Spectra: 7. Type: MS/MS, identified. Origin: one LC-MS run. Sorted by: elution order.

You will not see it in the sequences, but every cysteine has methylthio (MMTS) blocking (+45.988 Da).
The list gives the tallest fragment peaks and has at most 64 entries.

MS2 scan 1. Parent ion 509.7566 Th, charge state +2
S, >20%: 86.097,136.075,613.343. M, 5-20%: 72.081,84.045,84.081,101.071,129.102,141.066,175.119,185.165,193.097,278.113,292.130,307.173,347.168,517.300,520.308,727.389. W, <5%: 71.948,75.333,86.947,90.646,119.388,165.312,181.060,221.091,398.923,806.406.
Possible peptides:
  AGYNPNLNR (confidence 90%)
Molecular formula: C43H67N15O14
Neutral mass: 1017.499 Da
Peak labels:
- 175.119: y1
- 613.343: y5
- 307.173: y5^2+
- 727.389: y6
- 292.130: b3
- 101.071: a2
- 193.097: internal GY-28
- 221.091: internal GY
- 278.113: internal YN
- 86.097: immonium L/I
- 136.075: immonium Y

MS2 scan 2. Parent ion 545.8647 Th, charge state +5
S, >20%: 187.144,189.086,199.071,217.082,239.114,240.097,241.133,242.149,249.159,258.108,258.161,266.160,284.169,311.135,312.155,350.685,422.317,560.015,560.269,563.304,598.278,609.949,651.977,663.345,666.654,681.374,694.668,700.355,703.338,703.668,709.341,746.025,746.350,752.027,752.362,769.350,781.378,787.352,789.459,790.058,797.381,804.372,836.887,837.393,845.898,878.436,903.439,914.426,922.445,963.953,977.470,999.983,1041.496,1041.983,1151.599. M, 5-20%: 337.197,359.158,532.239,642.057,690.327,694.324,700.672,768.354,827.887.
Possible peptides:
  AADTLQQAVHEATGHKDHDHAAHKH (confidence 99%)
Molecular formula: C114H173N41O38
Neutral mass: 2724.287 Da
Peak labels:
- 284.169: y2
- 563.304: y5
- 700.355: y6
- 350.685: y6^2+
- 598.278: y10^2+
- 781.378: y14^2+
- 845.898: y15^2+
- 914.426: y16^2+
- 609.949: y16^3+
- 963.953: y17^2+
- 666.654: y18^3+
- 709.341: y19^3+
- 752.027: y20^3+
- 258.108: b3
- 359.158: b4
- 266.160: y2-18
- 797.381: y7-18
- 836.887: y15-18^2+
- 837.393: y15-17^2+
- 240.097: b3-18
- 878.436: b17-18^2+
- 337.197: internal AHK
- 752.362: y20^3+ isotope

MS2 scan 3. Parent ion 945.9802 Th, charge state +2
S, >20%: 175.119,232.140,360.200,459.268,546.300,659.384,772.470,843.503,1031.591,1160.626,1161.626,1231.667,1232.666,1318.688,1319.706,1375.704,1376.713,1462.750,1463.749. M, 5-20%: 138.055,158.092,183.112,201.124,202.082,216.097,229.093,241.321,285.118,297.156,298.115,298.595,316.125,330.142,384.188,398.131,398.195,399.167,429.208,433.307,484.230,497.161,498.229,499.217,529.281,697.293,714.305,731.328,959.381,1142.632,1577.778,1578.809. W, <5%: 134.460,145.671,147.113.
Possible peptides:
  VTNNSGSAESTALLSVQGR (confidence 99%)
Molecular formula: C76H131N25O31
Neutral mass: 1889.946 Da
Peak labels:
- 175.119: y1
- 232.140: y2
- 360.200: y3
- 459.268: y4
- 546.300: y5
- 659.384: y6
- 772.470: y7
- 843.503: y8
- 1031.591: y10
- 1160.626: y11
- 1231.667: y12
- 1318.688: y13
- 1375.704: y14
- 1462.750: y15
- 201.124: b2
- 429.208: b4
- 731.328: b8
- 158.092: y1-17
- 1142.632: y11-18
- 183.112: b2-18
- 297.156: b3-18
- 498.229: b5-18
- 499.217: b5-17
- 714.305: b8-17
- 202.082: internal NS
- 216.097: internal TN
- 229.093: internal NN
- 298.115: internal NNS-18
- 316.125: internal NNS
- 330.142: internal TNN
- 1161.626: y11 isotope
- 1376.713: y14 isotope
- 1463.749: y15 isotope

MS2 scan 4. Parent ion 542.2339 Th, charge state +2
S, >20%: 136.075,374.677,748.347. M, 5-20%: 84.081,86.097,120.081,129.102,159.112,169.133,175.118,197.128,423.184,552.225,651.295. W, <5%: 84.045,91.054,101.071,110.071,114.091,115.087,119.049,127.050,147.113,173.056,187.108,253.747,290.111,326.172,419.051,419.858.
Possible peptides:
  GDYPVECVR (confidence 99%)
Molecular formula: C45H70N12O15S2
Neutral mass: 1082.453 Da
Peak labels:
- 175.118: y1
- 423.184: y3
- 552.225: y4
- 651.295: y5
- 748.347: y6
- 374.677: y6^2+
- 173.056: b2
- 169.133: internal PV-28
- 197.128: internal PV
- 326.172: internal PVE
- 84.045: immonium E-18
- 136.075: immonium Y

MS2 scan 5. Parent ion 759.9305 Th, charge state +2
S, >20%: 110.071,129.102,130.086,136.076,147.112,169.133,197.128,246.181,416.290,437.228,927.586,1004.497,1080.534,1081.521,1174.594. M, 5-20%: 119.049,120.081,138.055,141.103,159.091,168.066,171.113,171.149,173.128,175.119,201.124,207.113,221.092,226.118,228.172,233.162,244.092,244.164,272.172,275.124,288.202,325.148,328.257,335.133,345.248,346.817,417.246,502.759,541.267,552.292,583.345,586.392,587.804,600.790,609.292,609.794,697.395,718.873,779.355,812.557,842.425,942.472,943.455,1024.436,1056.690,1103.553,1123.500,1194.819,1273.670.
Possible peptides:
  YGNEKDLLAVAVVK (confidence 99%)
Molecular formula: C69H115N17O21
Neutral mass: 1517.846 Da
Peak labels:
- 147.112: y1
- 246.181: y2
- 345.248: y3
- 416.290: y4
- 586.392: y6
- 812.557: y8
- 927.586: y9
- 221.092: b2
- 335.133: b3
- 1004.497: b9
- 502.759: b9^2+
- 1103.553: b10
- 552.292: b10^2+
- 1174.594: b11
- 587.804: b11^2+
- 1273.670: b12
- 129.102: y1-18
- 130.086: y1-17
- 136.076: immonium Y

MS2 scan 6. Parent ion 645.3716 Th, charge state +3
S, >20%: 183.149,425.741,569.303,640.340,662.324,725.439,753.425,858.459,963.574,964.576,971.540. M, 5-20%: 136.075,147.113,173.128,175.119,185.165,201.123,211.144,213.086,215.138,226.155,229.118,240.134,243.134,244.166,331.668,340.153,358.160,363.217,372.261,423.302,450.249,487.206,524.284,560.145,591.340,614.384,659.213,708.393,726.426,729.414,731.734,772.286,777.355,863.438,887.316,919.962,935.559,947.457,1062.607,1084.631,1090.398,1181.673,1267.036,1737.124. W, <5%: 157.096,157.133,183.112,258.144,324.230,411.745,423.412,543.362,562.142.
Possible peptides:
  SLRPDALPLIEDLEKPK (confidence 99%)
Molecular formula: C87H148N22O27
Neutral mass: 1933.093 Da
Peak labels:
- 147.113: y1
- 244.166: y2
- 372.261: y3
- 614.384: y5
- 729.414: y6
- 858.459: y7
- 971.540: y8
- 1084.631: y9
- 1181.673: y10
- 591.340: y10^2+
- 201.123: b2
- 569.303: b5
- 640.340: b6
- 753.425: b7
- 425.741: b8^2+
- 963.574: b9
- 226.155: y2-18
- 183.112: b2-18
- 708.393: b13-18^2+
- 173.128: a2
- 183.149: internal LP-28
- 211.144: internal LP
- 213.086: internal PD
- 215.138: internal IE-28
- 229.118: internal DL
- 240.134: internal EK-18
- 243.134: internal IE
- 258.144: internal EK
- 324.230: internal LPL
- 358.160: internal IED
- 487.206: internal EDLE

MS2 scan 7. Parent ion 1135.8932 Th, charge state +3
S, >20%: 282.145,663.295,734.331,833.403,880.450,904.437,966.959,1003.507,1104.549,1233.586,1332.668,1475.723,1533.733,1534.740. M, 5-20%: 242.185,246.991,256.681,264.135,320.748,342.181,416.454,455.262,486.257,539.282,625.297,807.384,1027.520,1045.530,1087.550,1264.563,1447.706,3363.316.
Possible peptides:
  LKPPFPADVGVFGCPTTVSNVETVAVAPEICR (confidence 90%)
Molecular formula: C151H241N37O44S4
Neutral mass: 3404.658 Da
Peak labels:
- 663.295: y5
- 734.331: y6
- 833.403: y7
- 904.437: y8
- 1003.507: y9
- 1104.549: y10
- 1233.586: y11
- 1332.668: y12
- 1533.733: y14
- 242.185: b2
- 342.181: internal PPF
- 486.257: internal PTTVS
- 539.282: internal PADVGV
- 625.297: internal PPFPAD
- 1534.740: y14 isotope

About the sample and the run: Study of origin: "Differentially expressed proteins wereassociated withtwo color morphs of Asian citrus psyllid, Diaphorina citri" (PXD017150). The sample material stems from Diaphorina citri. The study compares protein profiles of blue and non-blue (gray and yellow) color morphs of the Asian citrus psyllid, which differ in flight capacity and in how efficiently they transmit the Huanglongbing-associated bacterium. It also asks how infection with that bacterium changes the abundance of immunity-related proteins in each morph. Cleavage enzyme: trypsin. Instrument | Q Exactive.